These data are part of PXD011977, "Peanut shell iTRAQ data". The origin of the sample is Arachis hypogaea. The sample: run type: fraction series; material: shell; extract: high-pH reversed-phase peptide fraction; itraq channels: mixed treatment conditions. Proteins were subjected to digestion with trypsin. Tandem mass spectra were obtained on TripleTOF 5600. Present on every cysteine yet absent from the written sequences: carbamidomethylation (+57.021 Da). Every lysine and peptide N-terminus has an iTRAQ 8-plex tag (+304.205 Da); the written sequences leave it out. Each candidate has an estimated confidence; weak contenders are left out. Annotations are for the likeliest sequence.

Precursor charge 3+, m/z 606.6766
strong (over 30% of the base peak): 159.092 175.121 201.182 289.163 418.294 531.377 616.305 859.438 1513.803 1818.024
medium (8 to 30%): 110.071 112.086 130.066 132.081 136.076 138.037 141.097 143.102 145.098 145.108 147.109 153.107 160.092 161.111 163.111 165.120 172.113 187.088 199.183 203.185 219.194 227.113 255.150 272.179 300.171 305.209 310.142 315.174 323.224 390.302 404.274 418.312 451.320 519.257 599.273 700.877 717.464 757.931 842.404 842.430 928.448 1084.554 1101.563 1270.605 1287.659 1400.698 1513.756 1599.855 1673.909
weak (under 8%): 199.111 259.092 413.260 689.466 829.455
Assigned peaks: 175.121: y1 +R | 289.163: y3 +GG | 519.257: y5 +TE | 616.305: y6 +P | 859.438: y8 +SR | 1101.563: y10 +LE | 1287.659: y11 +W | 700.877: y12^2 +I | 418.294: b1 +L | 531.377: b2 +I | 717.464: b3 +W | 599.273: y6-NH3 | 842.404: y8-NH3 | 1084.554: y10-NH3 | 1270.605: y11-NH3 | 390.302: a1 | 689.466: a3 | 1818.024: precursor | 413.260: internal IWL | 112.086: Imm-R-NH3 | 159.092: Imm-W
Candidate sequences:
1) LIWLESRPTEGGR 99%
Elemental formula: C74[13C]7H132N23[15N]O23; Precursor mass error: -1.2 ppm; Cleavages seen: 8 of 12; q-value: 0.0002; Neutral mass: 1817.008 Da; Stretches of unproven order: L4-E5, S6-R7, T9-E10